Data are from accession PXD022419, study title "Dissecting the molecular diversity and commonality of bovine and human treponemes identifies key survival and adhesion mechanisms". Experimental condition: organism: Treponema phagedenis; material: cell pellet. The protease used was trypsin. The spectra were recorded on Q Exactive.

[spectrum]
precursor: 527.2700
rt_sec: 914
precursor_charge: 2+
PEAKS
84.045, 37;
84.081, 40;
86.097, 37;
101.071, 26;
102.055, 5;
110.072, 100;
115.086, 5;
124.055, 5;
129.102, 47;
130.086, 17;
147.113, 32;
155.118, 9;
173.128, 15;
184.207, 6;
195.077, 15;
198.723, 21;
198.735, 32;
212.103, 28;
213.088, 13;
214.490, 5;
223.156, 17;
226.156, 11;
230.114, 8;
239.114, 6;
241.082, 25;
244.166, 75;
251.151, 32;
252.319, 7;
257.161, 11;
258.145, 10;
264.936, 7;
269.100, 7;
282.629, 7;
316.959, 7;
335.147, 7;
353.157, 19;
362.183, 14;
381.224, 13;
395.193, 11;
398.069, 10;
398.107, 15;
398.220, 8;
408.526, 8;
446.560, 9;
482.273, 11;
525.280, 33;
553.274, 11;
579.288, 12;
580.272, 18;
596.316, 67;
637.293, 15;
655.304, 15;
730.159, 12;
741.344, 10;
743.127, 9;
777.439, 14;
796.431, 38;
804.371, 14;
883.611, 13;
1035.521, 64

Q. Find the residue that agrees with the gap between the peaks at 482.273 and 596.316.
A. The gap equals 114.043 and corresponds to asparagine (N), which has a residue mass of 114.043.

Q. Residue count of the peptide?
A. Peptide length = 9 residues.

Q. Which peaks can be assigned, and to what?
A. imm(E-H2O) 84.045 | imm(K-NH3) 84.081 | imm(L/I) 86.097 | a1 101.071 | imm(E) 102.055 | imm(H) 110.072 | y1-H2O 129.102 | y1-NH3 130.086 | y1 147.113 | y2-H2O 226.156 | a2 230.114 | b2-NH3 241.082 | y2 244.166 | internal-NTH-H2O 335.147 | internal-NTH 353.157 | y3 381.224 | y4 482.273 | y5-NH3 579.288 | y5 596.316 | b6-H2O 655.304 | y7 796.431

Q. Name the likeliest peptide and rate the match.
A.
- QESINTHPK: near certain

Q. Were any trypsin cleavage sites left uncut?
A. Zero missed sites.

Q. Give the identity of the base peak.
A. That's imm(H) at m/z 110.072, in other words the immonium ion of histidine.